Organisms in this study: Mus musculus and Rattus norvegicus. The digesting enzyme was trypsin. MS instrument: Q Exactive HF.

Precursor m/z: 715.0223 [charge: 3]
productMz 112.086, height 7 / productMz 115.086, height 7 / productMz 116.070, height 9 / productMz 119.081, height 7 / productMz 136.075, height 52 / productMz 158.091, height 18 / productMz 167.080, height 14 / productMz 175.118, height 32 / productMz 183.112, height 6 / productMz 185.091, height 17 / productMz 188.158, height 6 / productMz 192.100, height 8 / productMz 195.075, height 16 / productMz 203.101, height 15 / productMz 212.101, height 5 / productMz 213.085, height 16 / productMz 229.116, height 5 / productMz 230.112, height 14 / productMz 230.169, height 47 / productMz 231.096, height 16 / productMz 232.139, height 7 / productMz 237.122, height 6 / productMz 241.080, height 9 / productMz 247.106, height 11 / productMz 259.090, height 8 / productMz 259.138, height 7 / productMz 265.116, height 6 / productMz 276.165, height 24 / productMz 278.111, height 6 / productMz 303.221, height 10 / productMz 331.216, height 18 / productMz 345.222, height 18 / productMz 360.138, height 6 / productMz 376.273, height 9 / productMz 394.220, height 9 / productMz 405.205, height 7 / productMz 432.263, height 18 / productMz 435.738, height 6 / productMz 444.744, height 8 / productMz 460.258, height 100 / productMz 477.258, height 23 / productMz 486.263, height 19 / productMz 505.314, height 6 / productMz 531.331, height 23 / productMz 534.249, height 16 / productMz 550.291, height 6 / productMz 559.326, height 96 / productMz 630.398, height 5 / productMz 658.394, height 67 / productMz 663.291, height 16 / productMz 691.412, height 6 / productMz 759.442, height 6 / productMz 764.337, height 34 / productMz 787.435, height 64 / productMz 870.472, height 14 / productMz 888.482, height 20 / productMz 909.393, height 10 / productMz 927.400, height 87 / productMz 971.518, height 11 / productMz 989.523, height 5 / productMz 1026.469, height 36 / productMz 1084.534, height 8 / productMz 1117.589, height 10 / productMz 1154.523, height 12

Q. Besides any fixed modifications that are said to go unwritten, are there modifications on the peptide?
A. Yes, it carries a TMT 6/10/11-plex tag on the N-terminus.

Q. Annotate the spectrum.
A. 112.086 immonium R-NH3, 136.075 immonium Y, 158.091 y1-NH3, 175.118 y1, 185.091 TT-H2O internal, 203.101 TT internal, 212.101 TQ-H2O internal, 213.085 ET-H2O internal, 229.116 EV internal, 230.112 TQ internal, 230.169 intact tag, 231.096 ET internal, 237.122 YT-CO internal, 241.080 EE-H2O internal, 247.106 YT-H2O internal, 259.090 EE internal, 259.138 y2-NH3, 265.116 YT internal, 276.165 y2, 303.221 a1, 331.216 b1, 360.138 TEE internal, 405.205 y3, 432.263 a2, 460.258 b2, 531.331 a3, 534.249 y4, 559.326 b3, 630.398 a4, 658.394 b4, 663.291 y5, 759.442 a5, 764.337 y6, 787.435 b5, 870.472 b6-H2O, 888.482 b6, 909.393 y7-H2O, 927.400 y7, 971.518 b7-H2O, 989.523 b7, 1026.469 y8, 1117.589 b8, 1154.523 y9

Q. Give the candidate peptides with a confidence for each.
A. (+229.16)-TEVVETTQVYTEEETR, firm, 99%

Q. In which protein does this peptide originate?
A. Plectin (Plec, Q9QXS1, Mus musculus), residues 3693 to 3708 (not unique: other genes encoding it, 1).

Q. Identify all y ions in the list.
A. y1, y2, y3, y4, y5, y6, y7, y8 and y9.

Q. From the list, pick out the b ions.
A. b1, b2, b3, b4, b5, b6, b7 and b8.

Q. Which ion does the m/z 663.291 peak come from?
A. The ion observed at m/z 663.291 is y5. It represents the last 5 residues (EEETR), charge 1+.